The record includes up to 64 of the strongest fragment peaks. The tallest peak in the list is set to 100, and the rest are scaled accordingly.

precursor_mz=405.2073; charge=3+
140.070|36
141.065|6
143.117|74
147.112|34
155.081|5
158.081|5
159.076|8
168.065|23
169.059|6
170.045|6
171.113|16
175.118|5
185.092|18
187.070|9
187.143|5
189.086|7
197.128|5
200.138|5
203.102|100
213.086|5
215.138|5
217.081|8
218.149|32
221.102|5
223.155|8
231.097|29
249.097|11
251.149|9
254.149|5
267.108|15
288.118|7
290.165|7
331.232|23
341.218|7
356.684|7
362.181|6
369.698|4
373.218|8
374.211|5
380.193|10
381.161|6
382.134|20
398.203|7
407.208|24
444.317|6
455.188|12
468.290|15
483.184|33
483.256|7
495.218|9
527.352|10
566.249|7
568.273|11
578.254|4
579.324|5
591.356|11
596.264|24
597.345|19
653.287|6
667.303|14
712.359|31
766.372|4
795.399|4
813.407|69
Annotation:
* 147.112 = y1 +K
* 218.149 = y2 +A
* 331.232 = y3 +I
* 468.290 = y4 +H
* 712.359 = y6 +DE
* 356.684 = y6++
* 813.407 = y7 +T
* 407.208 = y7++
* 231.097 = b2 +TE
* 288.118 = b3 +G
* 200.138 = y2-H2O
* 579.324 = y5-H2O
* 290.165 = y5-H2O++
* 795.399 = y7-H2O
* 398.203 = y7-H2O++
* 483.256 = y9-H2O++
* 213.086 = b2-H2O
* 203.102 = a2
* 143.117 = int(GL-CO)
* 159.076 = int(EG-CO)
* 169.059 = int(EG-H2O)
* 171.113 = int(GL)
* 187.070 = int(EG)
* 187.143 = int(LT-CO)
* 189.086 = int(TD-CO)
* 197.128 = int(LT-H2O)
* 215.138 = int(LT)
* 217.081 = int(TD)
* 223.155 = int(HI-CO)
* 249.097 = int(EH-H2O)
* 251.149 = int(HI)
* 267.108 = int(EH)
* 362.181 = int(EHI-H2O)
* 380.193 = int(EHI)
* 382.134 = int(DEH)
* 483.184 = int(TDEH)
* 495.218 = int(DEHI)
Peptide: TEGLTDEHIAK 99%
Mods: none; Formula: C51H84N14O20; Mass error: +1.2 ppm; Matched intensity: 71%; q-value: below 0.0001; Source protein: Small ribosomal subunit protein uS13 (rpsM, Q6MJ33); Protein positions: 45-55; Species: Bdellovibrio bacteriovorus; Precursor neutral mass: 1212.600 Da; Stretches of unproven order: T1-E2, D6-E7

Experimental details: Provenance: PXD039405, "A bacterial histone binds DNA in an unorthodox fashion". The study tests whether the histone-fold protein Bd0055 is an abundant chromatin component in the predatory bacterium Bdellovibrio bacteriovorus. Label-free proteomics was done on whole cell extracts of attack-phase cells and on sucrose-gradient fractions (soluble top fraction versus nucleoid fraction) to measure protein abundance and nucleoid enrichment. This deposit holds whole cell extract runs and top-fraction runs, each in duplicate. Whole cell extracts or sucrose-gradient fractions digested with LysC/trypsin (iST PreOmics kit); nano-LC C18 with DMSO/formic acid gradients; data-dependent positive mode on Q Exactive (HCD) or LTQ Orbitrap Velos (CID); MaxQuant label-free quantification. Sample conditions: organism: Bdellovibrio bacteriovorus; material: cells; extract: whole cell extract; method: Q Exactive, HCD, 120 min gradient. The protease used was trypsin. Note that fragmentation was by HCD.